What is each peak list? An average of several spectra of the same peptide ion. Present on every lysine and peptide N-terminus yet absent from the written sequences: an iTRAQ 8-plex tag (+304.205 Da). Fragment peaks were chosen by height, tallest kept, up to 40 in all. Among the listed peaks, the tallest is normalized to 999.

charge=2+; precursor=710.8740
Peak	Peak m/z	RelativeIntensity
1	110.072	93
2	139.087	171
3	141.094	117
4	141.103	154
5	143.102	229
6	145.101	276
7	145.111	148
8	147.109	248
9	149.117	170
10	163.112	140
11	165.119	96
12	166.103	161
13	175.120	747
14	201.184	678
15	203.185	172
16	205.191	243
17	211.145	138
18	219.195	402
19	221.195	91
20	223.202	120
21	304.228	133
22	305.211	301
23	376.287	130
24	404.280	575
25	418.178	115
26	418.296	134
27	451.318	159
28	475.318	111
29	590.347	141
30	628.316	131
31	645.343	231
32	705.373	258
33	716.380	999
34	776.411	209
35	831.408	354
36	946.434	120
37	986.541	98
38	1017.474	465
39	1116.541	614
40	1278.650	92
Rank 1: VADDAPLMER - 0.99
PTMs: only the fixed ones | Chemical formula: C53[13C]7H101N16[15N]O20S | Source protein: Fe/S biogenesis protein NfuA (nfuA, P63020) | Protein's organism: Escherichia coli | Stretches of unproven order: P6-L7, M8-E9
Matched peaks:
  175.120 y1
  211.145 internal PL
  305.211 intact tag
  376.287 a1
  404.280 b1
  418.178 y3-NH3
  475.318 b2
  590.347 b3
  628.316 y5-NH3
  645.343 y5
  705.373 b4
  716.380 y6
  776.411 b5
  831.408 y7
  946.434 y8
  986.541 b7
  1017.474 y9

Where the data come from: The origin of the sample is Escherichia coli. Fragment ions were generated by HCD.